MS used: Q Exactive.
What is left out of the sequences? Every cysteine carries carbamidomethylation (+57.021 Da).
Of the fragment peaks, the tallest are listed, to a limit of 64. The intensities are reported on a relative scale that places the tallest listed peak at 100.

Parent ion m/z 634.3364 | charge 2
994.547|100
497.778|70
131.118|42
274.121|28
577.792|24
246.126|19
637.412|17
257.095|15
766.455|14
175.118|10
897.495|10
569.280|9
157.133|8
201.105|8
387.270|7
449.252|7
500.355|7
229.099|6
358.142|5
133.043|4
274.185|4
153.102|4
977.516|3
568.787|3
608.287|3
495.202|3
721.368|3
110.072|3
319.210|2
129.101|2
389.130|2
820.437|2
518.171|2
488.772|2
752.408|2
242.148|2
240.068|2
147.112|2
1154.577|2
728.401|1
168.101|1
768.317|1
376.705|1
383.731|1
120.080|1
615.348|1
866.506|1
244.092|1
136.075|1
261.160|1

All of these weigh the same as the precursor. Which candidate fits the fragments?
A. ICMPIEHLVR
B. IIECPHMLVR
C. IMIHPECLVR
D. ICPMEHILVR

ICPMEHILVR, listed as D. The matched b and y ions number 10 for A, 7 for B, 6 for C and 16 for D.

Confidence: 99%
Peaks accounted for: y1 (175.12), y2 (274.19), y3 (387.27), y4 (500.36), y5 (637.41), y5++ (319.21), y6 (766.46), y6++ (383.73), y7 (897.50), y7++ (449.25), y8 (994.55), y8++ (497.78), y9 (1154.58), y9++ (577.79), b2 (274.12), b6 (768.32), y8-NH3 (977.52), y8-H2O++ (488.77), y9-H2O++ (568.79), y9-NH3++ (569.28), a2 (246.13), int. PM-CO (201.11), int. PM (229.10), int. PME (358.14), int. CPM (389.13), int. PMEH (495.20), int. CPME (518.17), int. PMEHI (608.29), int. PMEHIL (721.37), H immonium (110.07), C(cam) immonium (133.04)